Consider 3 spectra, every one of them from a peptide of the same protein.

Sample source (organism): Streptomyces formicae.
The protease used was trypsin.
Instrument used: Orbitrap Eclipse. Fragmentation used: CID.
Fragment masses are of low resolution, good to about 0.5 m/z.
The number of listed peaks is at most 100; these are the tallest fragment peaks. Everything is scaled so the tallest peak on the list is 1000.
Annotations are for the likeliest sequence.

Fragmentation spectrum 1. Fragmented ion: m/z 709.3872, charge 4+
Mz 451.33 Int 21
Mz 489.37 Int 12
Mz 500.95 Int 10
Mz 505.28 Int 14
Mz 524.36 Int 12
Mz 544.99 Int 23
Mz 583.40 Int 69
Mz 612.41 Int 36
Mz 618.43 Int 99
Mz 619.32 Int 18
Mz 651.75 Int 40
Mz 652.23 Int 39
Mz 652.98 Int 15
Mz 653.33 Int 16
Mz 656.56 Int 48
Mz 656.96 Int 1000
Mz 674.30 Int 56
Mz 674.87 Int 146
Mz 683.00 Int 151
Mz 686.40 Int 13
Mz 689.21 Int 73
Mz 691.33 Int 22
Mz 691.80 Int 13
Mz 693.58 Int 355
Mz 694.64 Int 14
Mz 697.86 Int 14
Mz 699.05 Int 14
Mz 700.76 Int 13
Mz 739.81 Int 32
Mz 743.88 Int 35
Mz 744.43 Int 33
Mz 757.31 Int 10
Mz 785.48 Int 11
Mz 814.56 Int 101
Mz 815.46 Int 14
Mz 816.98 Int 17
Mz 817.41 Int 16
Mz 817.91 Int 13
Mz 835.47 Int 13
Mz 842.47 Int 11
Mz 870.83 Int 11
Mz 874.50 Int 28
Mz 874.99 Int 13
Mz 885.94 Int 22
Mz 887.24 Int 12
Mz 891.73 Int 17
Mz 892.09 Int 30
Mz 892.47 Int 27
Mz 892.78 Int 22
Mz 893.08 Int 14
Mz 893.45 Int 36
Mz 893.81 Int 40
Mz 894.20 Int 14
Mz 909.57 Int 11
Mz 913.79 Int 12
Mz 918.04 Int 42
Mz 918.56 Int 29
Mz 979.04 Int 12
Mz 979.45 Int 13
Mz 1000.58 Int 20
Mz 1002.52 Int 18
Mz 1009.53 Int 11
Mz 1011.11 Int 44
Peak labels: 451.33: y1+ +K[TMTpro], 743.88: y10++, 874.50: y12++ +NM[Oxidation], 918.04: y13++ +S, 1011.11: y14++ +W, 618.43: b3+ +[TMTpro]-ALE, 814.56: b5+ +PV, 1000.58: b6+ +W, 674.87: b9++ +SNM[Oxidation], 619.32: b3+ iso1, 815.46: b5+ iso1
Best candidate: [TMTpro]-ALEPVWSNM[Oxidation]ALHRPAEFNK[TMTpro]
Match confidence: almost certain

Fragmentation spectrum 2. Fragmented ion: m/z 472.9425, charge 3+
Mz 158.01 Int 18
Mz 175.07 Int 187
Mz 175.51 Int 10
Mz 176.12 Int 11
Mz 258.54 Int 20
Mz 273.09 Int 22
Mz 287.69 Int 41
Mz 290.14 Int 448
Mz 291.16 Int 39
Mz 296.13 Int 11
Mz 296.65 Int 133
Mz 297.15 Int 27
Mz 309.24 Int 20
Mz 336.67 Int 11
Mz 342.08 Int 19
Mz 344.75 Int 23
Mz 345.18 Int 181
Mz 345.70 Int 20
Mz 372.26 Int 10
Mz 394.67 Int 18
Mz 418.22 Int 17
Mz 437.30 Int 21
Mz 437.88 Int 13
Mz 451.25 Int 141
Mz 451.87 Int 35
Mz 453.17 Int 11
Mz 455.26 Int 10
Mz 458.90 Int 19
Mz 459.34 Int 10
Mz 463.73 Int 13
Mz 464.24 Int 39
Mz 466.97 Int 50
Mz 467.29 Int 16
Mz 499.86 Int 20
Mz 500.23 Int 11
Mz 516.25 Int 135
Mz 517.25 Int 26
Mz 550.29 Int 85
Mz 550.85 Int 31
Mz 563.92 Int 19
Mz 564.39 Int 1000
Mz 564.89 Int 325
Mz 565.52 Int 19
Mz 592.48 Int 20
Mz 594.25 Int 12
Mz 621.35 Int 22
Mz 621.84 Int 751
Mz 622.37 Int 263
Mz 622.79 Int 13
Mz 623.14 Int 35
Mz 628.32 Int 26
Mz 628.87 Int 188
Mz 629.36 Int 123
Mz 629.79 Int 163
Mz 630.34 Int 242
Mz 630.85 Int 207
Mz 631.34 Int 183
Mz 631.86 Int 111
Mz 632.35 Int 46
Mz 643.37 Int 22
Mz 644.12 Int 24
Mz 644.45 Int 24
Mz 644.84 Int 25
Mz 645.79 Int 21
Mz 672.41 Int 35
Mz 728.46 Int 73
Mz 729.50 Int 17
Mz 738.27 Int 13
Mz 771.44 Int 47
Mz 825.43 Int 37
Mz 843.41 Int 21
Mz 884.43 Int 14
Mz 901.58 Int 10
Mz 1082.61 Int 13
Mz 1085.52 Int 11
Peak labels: 175.07: y1+ +R, 290.14: y2+ +D, 516.25: y4+ +PE, 629.36: y5+ +L, 728.46: y6+ +V, 843.41: y7+ +D, 287.69: b2++ +[TMTpro]-LR, 345.18: b3++ +D, 451.25: b5++ +VL, 499.86: b6++ +P, 564.39: b7++ +E, 621.84: b8++ +D, 273.09: y2-NH3+, 825.43: y7-H2O+, 672.41: b3-NH3+, 771.44: b4-NH3+, 517.25: y4+ iso1, 729.50: y6+ iso1
Best candidate: [TMTpro]-LRDVLPEDR
Match confidence: almost certain

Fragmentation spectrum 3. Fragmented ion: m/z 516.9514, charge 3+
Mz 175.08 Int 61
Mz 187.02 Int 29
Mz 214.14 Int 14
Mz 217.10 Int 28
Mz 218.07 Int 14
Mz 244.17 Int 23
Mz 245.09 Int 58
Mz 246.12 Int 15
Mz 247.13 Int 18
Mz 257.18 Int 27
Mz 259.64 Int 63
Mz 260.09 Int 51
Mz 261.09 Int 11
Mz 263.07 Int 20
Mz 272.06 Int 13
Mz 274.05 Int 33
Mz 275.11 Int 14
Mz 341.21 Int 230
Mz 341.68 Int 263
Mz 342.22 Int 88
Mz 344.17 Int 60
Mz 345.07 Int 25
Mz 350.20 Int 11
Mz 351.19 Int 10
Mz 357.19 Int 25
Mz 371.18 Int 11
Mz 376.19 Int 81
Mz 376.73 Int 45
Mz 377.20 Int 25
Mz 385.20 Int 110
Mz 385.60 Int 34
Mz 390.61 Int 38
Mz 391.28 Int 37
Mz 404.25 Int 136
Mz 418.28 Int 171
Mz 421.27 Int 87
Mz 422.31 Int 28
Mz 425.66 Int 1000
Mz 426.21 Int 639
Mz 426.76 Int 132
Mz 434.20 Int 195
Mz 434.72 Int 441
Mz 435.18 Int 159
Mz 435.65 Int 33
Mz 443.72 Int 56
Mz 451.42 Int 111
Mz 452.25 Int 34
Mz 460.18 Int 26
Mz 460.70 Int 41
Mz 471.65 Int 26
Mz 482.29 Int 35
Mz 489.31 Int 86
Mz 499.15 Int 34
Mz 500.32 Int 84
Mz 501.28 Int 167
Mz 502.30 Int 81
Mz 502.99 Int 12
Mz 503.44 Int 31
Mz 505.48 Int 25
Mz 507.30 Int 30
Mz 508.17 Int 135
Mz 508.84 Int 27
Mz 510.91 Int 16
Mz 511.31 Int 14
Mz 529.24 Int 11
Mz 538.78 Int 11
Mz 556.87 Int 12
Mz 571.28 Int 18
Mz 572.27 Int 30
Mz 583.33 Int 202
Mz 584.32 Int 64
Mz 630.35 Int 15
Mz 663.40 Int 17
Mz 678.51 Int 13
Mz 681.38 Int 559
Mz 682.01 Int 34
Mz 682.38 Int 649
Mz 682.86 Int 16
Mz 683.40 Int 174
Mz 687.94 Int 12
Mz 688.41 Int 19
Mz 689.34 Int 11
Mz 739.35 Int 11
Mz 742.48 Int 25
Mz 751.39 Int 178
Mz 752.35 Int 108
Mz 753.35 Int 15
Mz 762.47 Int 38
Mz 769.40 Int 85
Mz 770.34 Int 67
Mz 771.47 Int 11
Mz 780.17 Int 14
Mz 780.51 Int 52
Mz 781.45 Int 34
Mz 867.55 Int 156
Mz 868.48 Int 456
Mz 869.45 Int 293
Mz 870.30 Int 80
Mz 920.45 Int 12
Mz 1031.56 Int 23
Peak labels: 175.08: y1+ +R, 421.27: y3+ +FV, 259.64: y4++ +P, 681.38: y5+ +Y, 341.21: y5++, 780.51: y6+ +V, 867.55: y7+ +S, 434.20: y7++, 583.33: b2+ +[TMTpro]-DY, 682.38: b3+ +V, 769.40: b4+ +S, 385.20: b4++, 868.48: b5+ +V, 1031.56: b6+ +Y, 257.18: y2-NH3+, 404.25: y3-NH3+, 500.32: y4-H2O+, 501.28: y4-NH3+, 751.39: b4-H2O+, 507.30: b6-H2O++, 422.31: y3+ iso1, 584.32: b2+ iso1, 752.35: b4-H2O+ iso1, 869.45: b5+ iso1
Best candidate: [TMTpro]-DYVSVYPFVR
Match confidence: almost certain

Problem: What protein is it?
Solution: Coproheme decarboxylase (chdC, A0A291QIC1).

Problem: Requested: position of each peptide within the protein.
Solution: LRDVLPEDR (33-41), ALEPVWSNMALHRPAEFNK (104-122), DYVSVYPFVR (136-145).

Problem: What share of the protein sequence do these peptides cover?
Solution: 38 of the 239 residues, or 16%.